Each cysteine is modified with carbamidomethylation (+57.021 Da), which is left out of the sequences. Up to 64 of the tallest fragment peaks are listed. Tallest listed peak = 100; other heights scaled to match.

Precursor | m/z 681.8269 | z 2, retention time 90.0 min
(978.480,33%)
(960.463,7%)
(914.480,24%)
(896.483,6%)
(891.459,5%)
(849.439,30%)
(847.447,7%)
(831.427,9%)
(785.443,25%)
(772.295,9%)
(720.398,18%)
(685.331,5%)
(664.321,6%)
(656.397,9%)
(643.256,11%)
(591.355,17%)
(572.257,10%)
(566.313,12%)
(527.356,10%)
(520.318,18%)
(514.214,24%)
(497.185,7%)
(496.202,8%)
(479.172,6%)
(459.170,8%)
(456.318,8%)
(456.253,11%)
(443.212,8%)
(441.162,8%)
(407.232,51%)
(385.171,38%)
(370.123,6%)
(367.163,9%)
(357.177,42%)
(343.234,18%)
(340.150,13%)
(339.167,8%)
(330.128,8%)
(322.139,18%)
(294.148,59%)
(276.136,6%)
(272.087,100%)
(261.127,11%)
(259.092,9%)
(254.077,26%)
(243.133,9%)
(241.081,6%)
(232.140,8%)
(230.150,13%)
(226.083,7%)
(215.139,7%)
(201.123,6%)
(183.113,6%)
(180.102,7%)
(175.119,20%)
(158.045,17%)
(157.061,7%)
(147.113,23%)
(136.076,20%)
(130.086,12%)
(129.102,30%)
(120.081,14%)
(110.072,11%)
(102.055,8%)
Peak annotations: {"imm(E)": 102.055, "y1-H2O": 129.102, "y1-NH3": 130.086, "y1": 147.113, "b1": 158.045, "int(LE-CO)": 215.139, "y2-CH4SO": 230.150, "int(EE-H2O)": 241.081, "int(LE)": 243.133, "b2-H2O": 254.077, "int(EE)": 259.092, "int(IM[+15.9949])": 261.127, "b2": 272.087, "y2-H2O": 276.136, "y2": 294.148, "int(EEA)": 330.128, "y3-CH4SO": 343.234, "a3": 357.177, "b3-H2O": 367.163, "b3": 385.171, "y3": 407.232, "int(EEAI)": 443.212, "y4-CH4SO": 456.318, "int(EEEA)": 459.170, "b4-H2O": 496.202, "b4-NH3": 497.185, "b4": 514.214, "y4": 520.318, "y5-CH4SO": 527.356, "y5": 591.355, "b5": 643.256, "y6-CH4SO": 656.397, "y6": 720.398, "b6": 772.295, "y7-CH4SO": 785.443, "y7-H2O": 831.427, "y7": 849.439, "y8-CH4SO": 914.480, "y8-H2O": 960.463, "y8": 978.480}
Proposed peptide: [+27.9949]-ENLEEEAIIM[+15.9949]K
Est. probability: 90%
Error: +0.6 ppm
Matched intensity: 78%
Bonds covered: 10 of 10
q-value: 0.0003
Organism: Mus musculus
Precursor neutral mass: 1361.639 Da
Stretches of unproven order: none

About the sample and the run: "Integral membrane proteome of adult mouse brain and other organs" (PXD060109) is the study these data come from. The analysed material came from Mus musculus. Experimental condition: genotype: wild type; material: heart; extract: integral membrane fraction (carbonate-extracted); time: adult. Digestion of the proteins employed trypsin.